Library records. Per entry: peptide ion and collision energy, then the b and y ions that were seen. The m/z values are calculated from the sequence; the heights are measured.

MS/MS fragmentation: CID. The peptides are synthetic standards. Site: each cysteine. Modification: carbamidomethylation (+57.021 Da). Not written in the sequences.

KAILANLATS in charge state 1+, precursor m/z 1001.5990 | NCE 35
313.22 30 b3
426.31 80 b4
497.34 150 b5
576.30 40 y6
611.39 130 b6
689.38 60 y7
724.47 559 b7
795.51 999 b8
802.47 50 y8
873.50 60 y9
896.56 949 b9

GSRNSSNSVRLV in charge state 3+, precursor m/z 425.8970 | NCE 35
231.17 28 y2
243.67 28 y4++
251.62 28 b5++
287.19 98 y5++
295.14 211 b6++
301.16 14 b3
344.21 295 y6++
352.16 211 b7++
387.27 999 y3
395.68 197 b8++
445.21 42 b9++
486.34 464 y4
488.26 28 y9++
502.24 84 b5
523.26 84 b10++
566.32 70 y10++
573.37 577 y5
579.80 366 b11++
589.27 267 b6
609.83 14 y11++
687.41 352 y6
703.31 56 b7

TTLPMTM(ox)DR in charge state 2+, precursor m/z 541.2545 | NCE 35
175.12 20 y1
203.10 30 b2
290.15 10 y2
316.19 40 b3
383.66 240 y6++
413.24 20 b4
437.18 20 y3
440.21 390 y7++
669.27 30 y5
766.32 999 y6
879.41 150 y7

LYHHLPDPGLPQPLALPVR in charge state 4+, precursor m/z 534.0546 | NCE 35
371.24 90 y3
383.25 509 y7++
414.21 20 b3
438.72 60 b7++
456.91 230 b12+++
484.32 80 y4
489.26 220 b13+++
495.81 20 y9++
515.76 30 b9++
551.27 170 b4
555.36 270 y5
572.30 290 b10++
588.33 70 b16+++
620.83 50 b11++
629.39 70 y12++
668.45 20 y6
684.86 999 b12++
686.90 20 y13++
733.38 30 b13++
765.50 200 y7
789.92 20 b14++
825.44 70 b15++
876.44 30 b7

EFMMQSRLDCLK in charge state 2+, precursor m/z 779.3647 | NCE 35
260.20 44 y2
277.12 88 b2
402.72 33 y6++
408.16 88 b3
420.23 450 y3
446.24 33 y7++
455.70 55 b7++
512.24 33 b8++
535.25 110 y4
539.20 22 b4
569.75 22 b9++
575.79 165 y9++
641.31 307 y10++
648.34 176 y5
649.77 77 b10++
667.26 44 b5
706.31 66 b11++
714.84 428 y11++
754.29 33 b6
804.44 88 y6
891.47 307 y7
910.39 132 b7
1019.53 165 y8
1023.48 121 b8
1138.50 999 b9
1150.57 198 y9
1281.61 110 y10
1298.53 176 b10
1411.62 406 b11
1428.68 44 y11

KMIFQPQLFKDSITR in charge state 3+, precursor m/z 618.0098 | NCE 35
260.14 10 b2
276.17 30 y2
360.21 20 y6++
373.23 30 b3
389.25 20 y3
433.74 20 y7++
476.28 90 y4
490.28 30 y8++
520.30 20 b4
554.31 30 y9++
591.31 130 y5
602.84 120 y10++
631.36 30 b10++
648.35 50 b5
666.87 30 y11++
688.87 50 b11++
719.40 70 y6
740.40 310 y12++
788.93 20 b13++
796.94 669 y13++
839.46 20 b14++
862.46 999 y14++
866.47 70 y7
873.47 20 b7
979.56 30 y8
986.55 30 b8
1133.62 20 b9
1204.67 70 y10

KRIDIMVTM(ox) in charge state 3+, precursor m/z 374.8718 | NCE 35
166.05 436 y1
257.16 42 b4++
267.10 225 y2
313.70 56 b5++
366.17 127 y3
428.76 563 b7++
479.28 999 b8++
513.31 28 b4
725.32 14 y6

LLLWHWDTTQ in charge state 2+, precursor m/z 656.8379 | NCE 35
227.18 166 b2
248.12 208 y2
340.26 83 b3
349.17 125 y3
425.24 42 b6++
464.20 83 y4
482.76 42 b7++
487.21 83 y7++
526.34 749 b4
533.28 83 b8++
543.75 416 y8++
583.80 833 b9++
600.30 999 y9++
650.28 83 y5
663.40 83 b5
787.34 250 y6
849.48 166 b6
964.50 541 b7
973.42 375 y7
1065.55 500 b8
1086.50 666 y8
1166.60 833 b9
1199.58 125 y9

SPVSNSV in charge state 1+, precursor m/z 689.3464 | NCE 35
205.12 20 y2
284.16 420 b3
319.16 30 y3
371.19 310 b4
406.19 190 y4
485.24 470 b5
505.26 70 y5
572.27 999 b6
602.31 70 y6

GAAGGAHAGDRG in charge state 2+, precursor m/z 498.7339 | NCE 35
200.10 20 b3
232.14 90 y2
257.12 30 b4
306.65 150 y6++
314.15 50 b5
342.16 70 y7++
347.17 20 y3
370.68 160 y8++
383.17 20 b10++
385.18 90 b6
399.19 589 y9++
404.19 250 y4
434.70 999 y10++
461.22 220 b11++
470.22 200 y11++
475.23 430 y5
522.24 200 b7
593.28 190 b8
612.28 589 y6
650.30 20 b9
683.32 110 y7
740.34 160 y8
765.33 120 b10
797.36 150 y9
868.40 40 y10

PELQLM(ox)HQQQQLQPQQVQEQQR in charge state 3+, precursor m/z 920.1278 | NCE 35
340.19 20 b3
431.24 30 y3
468.25 20 b4
560.28 70 y4
561.27 30 b9++
570.79 320 y9++
581.33 20 b5
625.30 60 b10++
634.82 30 y10++
688.34 160 y5
689.33 230 b11++
691.36 20 y11++
728.36 30 b6
745.87 290 b12++
755.39 30 y12++
787.41 110 y6
809.90 949 b13++
819.42 30 y13++
858.43 30 b14++
865.42 30 b7
883.45 10 y14++
986.49 70 b16++
993.48 30 b8
1016.01 20 y16++
1036.02 130 b17++
1043.52 30 y8
1089.53 30 y17++
1100.05 70 b18++
1121.54 50 b9
1140.58 999 y9
1146.07 40 y18++
1164.57 60 b19++
1210.10 20 y19++
1228.60 40 b20++
1249.60 50 b10
1266.64 30 y20++
1268.63 140 y10
1292.63 60 b21++
1377.66 30 b11
1381.72 40 y11
1490.74 60 b12
1618.80 170 b13

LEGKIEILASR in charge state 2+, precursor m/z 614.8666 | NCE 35
243.13 40 b2
262.15 40 y2
300.16 30 b3
333.19 80 y3
428.25 100 b4
446.27 160 y4
465.29 60 y8++
484.29 30 b9++
493.80 999 y9++
541.33 240 b5
558.32 110 y10++
559.36 190 y5
670.38 80 b6
688.40 559 y6
783.46 90 b7
801.48 679 y7
896.55 70 b8
929.58 20 y8
967.58 40 b9
986.60 180 y9
1054.61 20 b10